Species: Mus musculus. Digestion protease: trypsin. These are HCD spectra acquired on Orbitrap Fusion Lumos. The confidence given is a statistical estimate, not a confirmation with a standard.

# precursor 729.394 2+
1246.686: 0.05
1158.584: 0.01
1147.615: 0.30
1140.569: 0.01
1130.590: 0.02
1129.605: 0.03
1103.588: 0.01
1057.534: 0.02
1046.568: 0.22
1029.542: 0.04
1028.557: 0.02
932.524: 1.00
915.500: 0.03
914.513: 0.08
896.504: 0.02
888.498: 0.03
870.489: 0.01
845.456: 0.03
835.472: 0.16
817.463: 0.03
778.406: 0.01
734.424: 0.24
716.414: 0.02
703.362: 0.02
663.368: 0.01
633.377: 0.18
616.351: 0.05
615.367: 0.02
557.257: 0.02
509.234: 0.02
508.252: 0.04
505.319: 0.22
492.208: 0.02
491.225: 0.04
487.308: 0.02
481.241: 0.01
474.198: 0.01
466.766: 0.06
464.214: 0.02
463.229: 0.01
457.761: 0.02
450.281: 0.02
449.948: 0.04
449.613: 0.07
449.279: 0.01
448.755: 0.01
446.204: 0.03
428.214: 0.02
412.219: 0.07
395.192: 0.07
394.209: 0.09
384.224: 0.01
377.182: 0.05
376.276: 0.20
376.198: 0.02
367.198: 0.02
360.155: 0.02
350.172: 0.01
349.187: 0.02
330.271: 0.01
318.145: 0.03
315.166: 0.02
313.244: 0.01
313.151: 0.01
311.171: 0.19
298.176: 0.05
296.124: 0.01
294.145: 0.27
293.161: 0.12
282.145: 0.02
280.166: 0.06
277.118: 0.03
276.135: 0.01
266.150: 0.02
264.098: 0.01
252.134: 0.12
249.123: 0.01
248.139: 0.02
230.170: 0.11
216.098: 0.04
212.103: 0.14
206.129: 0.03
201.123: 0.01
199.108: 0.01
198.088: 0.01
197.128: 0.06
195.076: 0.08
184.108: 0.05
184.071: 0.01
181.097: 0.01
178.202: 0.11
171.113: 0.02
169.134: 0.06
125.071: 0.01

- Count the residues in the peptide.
  The peptide is 11 residues long.

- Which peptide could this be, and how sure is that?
  NPVTNPTTQEK[TMT6plex]
Estimated confidence: almost certain, 99%
Lower-ranked matches: -

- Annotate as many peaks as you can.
  376.276 [y1], 505.319 [y2], 633.377 [y3], 734.424 [y4], 835.472 [y5], 932.524 [y6], 466.766 [y6^2], 1046.568 [y7], 1147.615 [y8], 1246.686 [y9], 212.103 [b2], 311.171 [b3], 412.219 [b4], 487.308 [y2-18], 615.367 [y3-18], 616.351 [y3-17], 716.414 [y4-18], 817.463 [y5-18], 914.513 [y6-18], 915.500 [y6-17], 457.761 [y6-18^2], 1028.557 [y7-18], 1029.542 [y7-17], 1129.605 [y8-18], 1130.590 [y8-17], 663.368 [y10-18^2], 195.076 [b2-17], 293.161 [b3-18], 294.145 [b3-17], 394.209 [b4-18], 395.192 [b4-17], 508.252 [b5-18], 509.234 [b5-17], 184.108 [a2], 384.224 [a4], 169.134 [int PV-28], 171.113 [int PT-28], 181.097 [int PT-18], 197.128 [int PV], 198.088 [int TN-18], 199.108 [int PT], 201.123 [int VT], 216.098 [int TN], 280.166 [int PVT-18], 298.176 [int PVT], 313.151 [int TNP], 315.166 [int VTN], 428.214 [int PTTQ], 557.257 [int PTTQE], 230.170 [cleaved tag]

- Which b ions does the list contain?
  b2, b3 and b4.

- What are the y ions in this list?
  y1, y2, y3, y4, y5, y6, y7, y8 and y9.

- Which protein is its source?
  Solute carrier organic anion transporter family member 1B2 (Slco1b2, Q9JJL3), residues 301 to 311.